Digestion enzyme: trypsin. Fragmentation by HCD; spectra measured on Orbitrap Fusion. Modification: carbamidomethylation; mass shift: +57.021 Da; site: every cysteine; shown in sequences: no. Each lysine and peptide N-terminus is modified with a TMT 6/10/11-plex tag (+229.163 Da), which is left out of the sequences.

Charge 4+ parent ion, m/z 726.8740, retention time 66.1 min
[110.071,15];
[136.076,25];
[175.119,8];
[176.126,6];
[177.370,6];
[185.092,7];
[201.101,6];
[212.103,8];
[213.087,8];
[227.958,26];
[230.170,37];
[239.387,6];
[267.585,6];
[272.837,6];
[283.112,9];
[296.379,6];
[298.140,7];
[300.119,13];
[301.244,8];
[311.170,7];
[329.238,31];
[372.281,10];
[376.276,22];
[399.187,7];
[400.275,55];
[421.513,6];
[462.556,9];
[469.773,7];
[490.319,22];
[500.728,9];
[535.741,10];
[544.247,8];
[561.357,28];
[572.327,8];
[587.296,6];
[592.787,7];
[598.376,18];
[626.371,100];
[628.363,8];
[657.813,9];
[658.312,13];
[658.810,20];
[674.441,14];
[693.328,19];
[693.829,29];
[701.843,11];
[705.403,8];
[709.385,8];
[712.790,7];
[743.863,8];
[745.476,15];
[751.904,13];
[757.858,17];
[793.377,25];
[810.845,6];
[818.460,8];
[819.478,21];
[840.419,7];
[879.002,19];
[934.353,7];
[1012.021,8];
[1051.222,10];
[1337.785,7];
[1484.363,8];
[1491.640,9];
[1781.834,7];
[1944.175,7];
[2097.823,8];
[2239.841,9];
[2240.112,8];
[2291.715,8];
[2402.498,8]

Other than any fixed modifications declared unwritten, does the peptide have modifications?
No, there is none to report.

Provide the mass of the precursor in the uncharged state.
2903.467 Da = 4 × (m/z − 1.00728).

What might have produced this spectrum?
EVNHMCSLNAQAYPDSLALANK
Match confidence: 98%
Competing matches: nothing close

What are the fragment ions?
376.28 y1 +K
490.32 y2 +N
561.36 y3 +A
674.44 y4 +L
745.48 y5 +A
572.33 b3 +EVN
709.39 b4 +H
840.42 b5 +M
500.73 b6²⁺ +C
544.25 b7²⁺ +S
657.81 b9²⁺ +LN
693.33 b10²⁺ +A
751.90 y12-NH3²⁺
535.74 b7-NH3²⁺
300.12 int(PDS)
110.07 imm. H
136.08 imm. Y
230.17 tag ion
658.31 b9²⁺ isotope
658.81 b9²⁺ 2nd isotope
693.83 b10²⁺ isotope

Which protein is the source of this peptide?
DNA damage-binding protein 1 (pic, Q9XYZ5), residues 674 to 695.

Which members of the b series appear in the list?
b3, b4, b5, b6, b7, b9 and b10.

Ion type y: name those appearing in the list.
y1, y2, y3, y4 and y5.

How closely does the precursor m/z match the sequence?
Referenced to the computed m/z of 726.8742, the error is -0.2 ppm.